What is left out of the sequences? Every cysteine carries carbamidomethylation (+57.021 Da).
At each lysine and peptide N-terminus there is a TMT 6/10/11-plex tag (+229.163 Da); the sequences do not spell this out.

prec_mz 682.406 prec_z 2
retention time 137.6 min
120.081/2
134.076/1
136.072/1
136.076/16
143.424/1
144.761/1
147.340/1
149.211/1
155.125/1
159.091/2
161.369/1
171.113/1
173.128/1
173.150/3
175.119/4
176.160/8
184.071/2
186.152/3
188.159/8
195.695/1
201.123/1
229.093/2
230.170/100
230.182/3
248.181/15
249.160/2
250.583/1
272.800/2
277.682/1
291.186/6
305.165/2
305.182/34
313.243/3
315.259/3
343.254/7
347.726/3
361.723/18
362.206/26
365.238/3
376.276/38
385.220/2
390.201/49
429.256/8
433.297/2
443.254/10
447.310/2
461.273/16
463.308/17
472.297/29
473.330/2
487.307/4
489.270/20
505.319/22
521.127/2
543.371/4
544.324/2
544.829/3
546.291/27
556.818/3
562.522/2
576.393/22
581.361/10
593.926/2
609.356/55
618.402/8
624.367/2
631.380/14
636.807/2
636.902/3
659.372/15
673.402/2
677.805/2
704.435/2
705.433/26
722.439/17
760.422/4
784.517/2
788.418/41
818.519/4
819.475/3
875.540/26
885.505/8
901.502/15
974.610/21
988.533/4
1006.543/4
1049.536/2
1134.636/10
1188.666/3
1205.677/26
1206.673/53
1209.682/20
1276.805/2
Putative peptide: CVGLELSK
Reliability: near certain
PTMs: only the fixed ones | Calculated mass: 1362.7947 Da | Explained intensity: 49% | Bond coverage: 7 of 7 | Order not fixed by the main ion series: none
Matched peaks: 230.170 [cleaved tag]; 362.206 [a1+]; 376.276 [y1+]; 390.201 [b1+]; 461.273 [a2+]; 463.308 [y2+]; 489.270 [b2+]; 546.291 [b3+]; 576.393 [y3+]; 631.380 [a4+]; 659.372 [b4+]; 673.402 [prec-H2O++]; 705.433 [y4+]; 760.422 [a5+]; 788.418 [b5+]; 818.519 [y5+]; 875.540 [y6+]; 901.502 [b6+]; 974.610 [y7+]; 988.533 [b7+]

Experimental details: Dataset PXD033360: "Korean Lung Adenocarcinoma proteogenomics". Origin (species): Homo sapiens. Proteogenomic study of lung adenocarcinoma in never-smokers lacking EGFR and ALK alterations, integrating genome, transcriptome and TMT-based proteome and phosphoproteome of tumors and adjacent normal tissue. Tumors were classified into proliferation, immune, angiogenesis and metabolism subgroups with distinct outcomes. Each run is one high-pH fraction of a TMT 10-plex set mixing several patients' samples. Experimental condition: material: lung tissue; clinical group: never-smoker lung adenocarcinoma without EGFR or ALK alteration; extract: tryptic peptides, high-pH reversed-phase fraction, global proteome; fraction: 7. Peptides were produced with trypsin as the protease. Acquired on Q Exactive with HCD.